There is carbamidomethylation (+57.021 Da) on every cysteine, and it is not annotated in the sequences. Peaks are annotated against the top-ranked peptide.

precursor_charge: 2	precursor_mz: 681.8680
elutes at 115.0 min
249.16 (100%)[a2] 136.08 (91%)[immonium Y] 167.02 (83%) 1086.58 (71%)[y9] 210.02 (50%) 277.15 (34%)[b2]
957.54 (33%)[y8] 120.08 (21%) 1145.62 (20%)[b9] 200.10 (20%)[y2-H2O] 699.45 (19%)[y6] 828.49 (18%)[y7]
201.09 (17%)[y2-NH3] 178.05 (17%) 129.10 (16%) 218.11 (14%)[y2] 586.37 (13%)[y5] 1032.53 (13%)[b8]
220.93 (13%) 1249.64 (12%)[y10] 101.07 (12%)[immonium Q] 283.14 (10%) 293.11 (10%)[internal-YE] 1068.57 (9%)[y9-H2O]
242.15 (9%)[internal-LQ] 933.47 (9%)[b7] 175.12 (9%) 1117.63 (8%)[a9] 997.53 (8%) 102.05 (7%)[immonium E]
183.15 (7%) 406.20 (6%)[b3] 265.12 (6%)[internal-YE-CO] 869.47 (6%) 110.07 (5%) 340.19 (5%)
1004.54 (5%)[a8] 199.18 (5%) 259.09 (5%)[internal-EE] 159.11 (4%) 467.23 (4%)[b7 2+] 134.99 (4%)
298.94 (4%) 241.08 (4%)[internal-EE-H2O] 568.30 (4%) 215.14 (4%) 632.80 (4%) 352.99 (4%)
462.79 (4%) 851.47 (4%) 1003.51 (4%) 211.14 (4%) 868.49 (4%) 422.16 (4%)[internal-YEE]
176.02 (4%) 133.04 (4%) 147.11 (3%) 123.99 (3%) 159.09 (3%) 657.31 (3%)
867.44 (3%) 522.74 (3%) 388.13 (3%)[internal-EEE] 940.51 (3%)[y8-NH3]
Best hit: LYEEEIRVLQA
P(correct): 0.99
Not ruled out: nothing close
Modified residues: none; Molecular formula: C61H99N15O20; Theoretical neutral mass: 1361.7191 Da; Precursor mass error: +1.7 ppm; Bond coverage: 9 of 10; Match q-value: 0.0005; Measured neutral mass: 1361.721 Da; Specificity: one end was not made by the enzyme; Stretches of unproven order: Q10-A11

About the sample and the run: Species in the dataset: Homo sapiens and Mus musculus. Proteolysis: trypsin. MS used: Q Exactive.